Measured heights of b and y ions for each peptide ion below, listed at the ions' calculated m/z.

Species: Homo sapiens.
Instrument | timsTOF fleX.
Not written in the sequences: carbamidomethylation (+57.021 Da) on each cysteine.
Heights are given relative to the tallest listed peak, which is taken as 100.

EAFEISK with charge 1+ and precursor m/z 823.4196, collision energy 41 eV
347.229 15 y3
348.155 51 b3
476.271 72 y4
477.198 100 b4
590.282 31 b5
623.340 55 y5
694.377 40 y6

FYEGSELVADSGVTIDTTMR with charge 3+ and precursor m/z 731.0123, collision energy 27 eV
419.210 56 y7++
683.338 61 y13++
1022.481 100 y19++

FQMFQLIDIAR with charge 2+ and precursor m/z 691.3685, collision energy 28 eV
276.134 69 b2
407.175 92 b3
554.243 93 b4
587.351 100 y5
795.386 14 b6
828.494 61 y7
975.562 12 y8
1106.603 42 y9

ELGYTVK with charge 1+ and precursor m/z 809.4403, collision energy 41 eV
347.229 51 y3
564.266 88 b5
567.314 89 y5
663.335 100 b6
680.398 97 y6

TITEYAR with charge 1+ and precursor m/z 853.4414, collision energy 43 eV
316.187 100 b3
409.219 67 y3
445.229 99 b4
538.262 45 y4
608.293 10 b5
639.310 56 y5
679.330 12 b6

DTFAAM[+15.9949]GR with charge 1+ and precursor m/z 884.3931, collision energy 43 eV
364.150 41 b3
435.187 98 b4
506.225 100 b5
653.260 72 b6
769.366 75 y7

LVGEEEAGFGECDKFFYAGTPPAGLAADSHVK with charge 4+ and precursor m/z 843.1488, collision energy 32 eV
399.224 9 b4
449.243 98 y9++
470.272 72 y4
528.266 44 b5
581.814 72 y12++
585.299 24 y5
632.338 62 y13++
656.336 100 y6
657.309 61 b6
727.373 34 y7
728.346 38 b7
777.899 31 y16++
785.368 20 b8
834.864 76 b15++
840.457 77 y8
851.433 37 y17++
897.479 56 y9
908.398 59 b16++
932.436 51 b9
1025.449 69 b18++
1065.569 58 y11
1104.483 69 b20++
1153.010 83 b21++
1162.621 18 y12
1320.691 25 y14
1322.107 91 b25++

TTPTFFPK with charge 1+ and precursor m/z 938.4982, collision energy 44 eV
244.166 74 y2
391.234 100 y3
538.302 95 y4
548.271 34 b5
695.340 90 b6
736.403 80 y6
792.393 50 b7